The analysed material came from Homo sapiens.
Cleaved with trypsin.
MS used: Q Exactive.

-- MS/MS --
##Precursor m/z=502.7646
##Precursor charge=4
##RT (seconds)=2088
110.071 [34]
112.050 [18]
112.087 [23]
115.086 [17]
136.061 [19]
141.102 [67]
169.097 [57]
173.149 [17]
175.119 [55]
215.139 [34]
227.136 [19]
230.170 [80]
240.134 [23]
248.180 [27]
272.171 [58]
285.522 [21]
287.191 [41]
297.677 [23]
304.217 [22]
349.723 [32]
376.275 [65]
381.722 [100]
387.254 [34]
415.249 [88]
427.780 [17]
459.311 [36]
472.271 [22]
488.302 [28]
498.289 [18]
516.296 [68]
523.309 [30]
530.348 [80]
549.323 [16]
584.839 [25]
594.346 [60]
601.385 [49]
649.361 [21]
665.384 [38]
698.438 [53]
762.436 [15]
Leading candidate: [TMT6plex]-GQTPEAGADK[TMT6plex]RS[Phospho]PR
Chance of being right: 0.99
Chemical formula: C75[13C]8H141N24[15N]2O29P; Theoretical neutral mass: 2007.0304 Da; Precursor mass error: -0.6 ppm; Intensity explained: 37%; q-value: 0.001
Annotated peaks: 112.09 -> imm. R-NH3; 175.12 -> y1; 230.17 -> whole tag; 272.17 -> y2; 287.19 -> b1; 387.25 -> a2; 415.25 -> b2; 427.78 -> y5-H3PO4^2; 488.30 -> a3; 498.29 -> b3-H2O; 516.30 -> b3; 549.32 -> y8-H3PO4^2; 584.84 -> y9-H3PO4^2; 649.36 -> y10-H3PO4^2